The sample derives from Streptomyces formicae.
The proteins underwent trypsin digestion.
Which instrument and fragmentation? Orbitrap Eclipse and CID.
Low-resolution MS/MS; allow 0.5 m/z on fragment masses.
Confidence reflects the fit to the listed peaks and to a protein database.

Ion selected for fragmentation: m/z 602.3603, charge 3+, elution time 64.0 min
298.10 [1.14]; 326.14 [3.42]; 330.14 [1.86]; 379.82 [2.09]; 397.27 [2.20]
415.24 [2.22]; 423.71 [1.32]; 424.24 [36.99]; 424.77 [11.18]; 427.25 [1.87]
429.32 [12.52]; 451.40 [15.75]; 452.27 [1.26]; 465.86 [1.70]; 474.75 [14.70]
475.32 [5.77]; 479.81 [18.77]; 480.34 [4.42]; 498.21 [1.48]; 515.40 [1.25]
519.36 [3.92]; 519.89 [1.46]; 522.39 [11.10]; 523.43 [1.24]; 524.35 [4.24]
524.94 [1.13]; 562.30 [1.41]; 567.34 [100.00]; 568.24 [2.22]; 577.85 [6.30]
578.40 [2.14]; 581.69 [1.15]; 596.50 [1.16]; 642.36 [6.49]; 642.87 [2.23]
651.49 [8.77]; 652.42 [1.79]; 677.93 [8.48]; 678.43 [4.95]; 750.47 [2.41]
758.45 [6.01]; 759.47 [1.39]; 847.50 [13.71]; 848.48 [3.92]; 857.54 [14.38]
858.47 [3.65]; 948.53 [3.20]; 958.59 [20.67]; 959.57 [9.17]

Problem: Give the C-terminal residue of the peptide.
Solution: It is lysine (K).

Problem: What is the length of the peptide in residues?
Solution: 12 residues long.

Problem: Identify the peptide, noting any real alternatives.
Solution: (tmtpro)-AADPVVTPVEAK(tmtpro) (0.99)

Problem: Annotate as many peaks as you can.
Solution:
mz,ion
326.14,y3(2+)
424.24,y5(2+)
429.32,b2-H2O or b6(2+)
451.40,y1
452.27,y1+i
474.75,y6(2+)
479.81,b7(2+)
519.36,b8-H2O(2+)
522.39,y2
523.43,y2+i
524.35,y7(2+)
577.85,b9(2+)
651.49,y3
652.42,y3+i
677.93,b11(2+)
750.47,y4
758.45,b5
759.47,b5+i
847.50,y5
848.48,y5+i
857.54,b6
858.47,b6+i
948.53,y6
958.59,b7
959.57,b7+i

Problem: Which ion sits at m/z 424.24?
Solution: Assignment for m/z 424.24: y5(2+), i.e. the last 5 residues (PVEAK), charge 2+.